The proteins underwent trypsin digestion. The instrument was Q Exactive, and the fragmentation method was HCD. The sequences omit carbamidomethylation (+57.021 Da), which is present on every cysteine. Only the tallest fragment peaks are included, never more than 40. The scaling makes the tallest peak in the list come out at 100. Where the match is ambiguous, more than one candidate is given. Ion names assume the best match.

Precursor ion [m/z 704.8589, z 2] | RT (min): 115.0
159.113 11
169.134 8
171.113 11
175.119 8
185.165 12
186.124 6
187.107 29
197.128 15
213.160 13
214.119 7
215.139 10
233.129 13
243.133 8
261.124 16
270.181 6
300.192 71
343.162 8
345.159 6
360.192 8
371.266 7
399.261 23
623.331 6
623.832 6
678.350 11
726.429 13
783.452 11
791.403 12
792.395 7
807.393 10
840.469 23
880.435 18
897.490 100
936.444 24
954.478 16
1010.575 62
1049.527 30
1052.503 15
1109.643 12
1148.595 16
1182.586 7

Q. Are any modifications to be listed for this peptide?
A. None to report.

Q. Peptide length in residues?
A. The peptide is 12 residues long.

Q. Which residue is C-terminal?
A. That is arginine (R).

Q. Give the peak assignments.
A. [(1049.527, "y9"), (936.444, "y8"), (261.124, "b2"), (1148.595, "y10"), (233.129, "a2"), (678.350, "y6"), (807.393, "y7"), (175.119, "y1"), (360.192, "b3"), (623.832, "y11^2+ isotope"), (623.331, "y11^2+")]

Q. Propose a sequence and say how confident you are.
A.
- YPVLEEEAGFVR (0.99)
Probably co-isolated: SVLVIGGGPAGLAAAR [z=2] - b2 187.107, b3 300.192, b4 399.261, y8 726.429, y9 783.452, y10 840.469, y11 897.490, y12 1010.575, y13 1109.643